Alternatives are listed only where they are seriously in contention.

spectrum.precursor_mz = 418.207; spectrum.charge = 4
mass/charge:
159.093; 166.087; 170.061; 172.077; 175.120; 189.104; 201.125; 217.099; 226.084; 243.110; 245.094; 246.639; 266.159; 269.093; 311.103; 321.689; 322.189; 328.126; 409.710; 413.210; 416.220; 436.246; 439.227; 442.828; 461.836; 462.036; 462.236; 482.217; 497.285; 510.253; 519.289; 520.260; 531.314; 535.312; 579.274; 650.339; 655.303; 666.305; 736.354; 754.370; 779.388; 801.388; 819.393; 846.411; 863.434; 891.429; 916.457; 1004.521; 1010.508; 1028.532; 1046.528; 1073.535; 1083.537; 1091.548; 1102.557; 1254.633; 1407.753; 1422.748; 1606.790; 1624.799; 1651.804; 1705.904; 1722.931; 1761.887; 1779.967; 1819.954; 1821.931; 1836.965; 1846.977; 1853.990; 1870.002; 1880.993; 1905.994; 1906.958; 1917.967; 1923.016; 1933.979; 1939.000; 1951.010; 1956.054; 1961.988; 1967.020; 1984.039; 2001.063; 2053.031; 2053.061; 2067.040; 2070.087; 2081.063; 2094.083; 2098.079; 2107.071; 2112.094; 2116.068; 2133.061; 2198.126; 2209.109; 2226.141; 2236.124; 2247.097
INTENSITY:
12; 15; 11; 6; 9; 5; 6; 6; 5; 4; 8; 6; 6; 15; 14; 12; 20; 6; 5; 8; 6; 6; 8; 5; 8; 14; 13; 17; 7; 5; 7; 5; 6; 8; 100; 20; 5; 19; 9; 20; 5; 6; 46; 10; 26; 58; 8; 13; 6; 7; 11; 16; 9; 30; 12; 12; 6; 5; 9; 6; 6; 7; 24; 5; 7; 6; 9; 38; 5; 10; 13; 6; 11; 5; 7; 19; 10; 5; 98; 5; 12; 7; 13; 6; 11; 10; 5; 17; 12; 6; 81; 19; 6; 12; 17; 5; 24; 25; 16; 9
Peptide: (+57.02)-HKNMSVHLSPC(+57.02)FR, probability 30%; alternatively HKNM(+57.02)SVHLSPC(+57.02)FR, probability 25%; alternatively HK(+57.02)NMSVHLSPC(+57.02)FR, probability 10%; alternatively H(+57.02)KNMSVHLSPC(+57.02)FR, probability 5%; alternatively other, probability 30%
Neutral mass: 1668.799 Da
Annotated peaks (best match): 579.274: y4 | 891.429: b7 | 1091.548: b9 | 863.434: a7 | 322.189: y2 | 754.370: b6 | 666.305: y5 | 482.217: y3 | 1073.535: b9-18 | 1004.521: b8 | 1102.557: y9 | 175.120: y1 | 736.354: b6-18 | 916.457: y7 | 779.388: y6 | 655.303: b5

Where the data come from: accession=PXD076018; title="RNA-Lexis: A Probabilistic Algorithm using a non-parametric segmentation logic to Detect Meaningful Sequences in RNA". The material is from Homo sapiens. Proteolysis: trypsin. Which instrument? Orbitrap Exploris 480. Note that fragments of known charge are reported as if singly charged.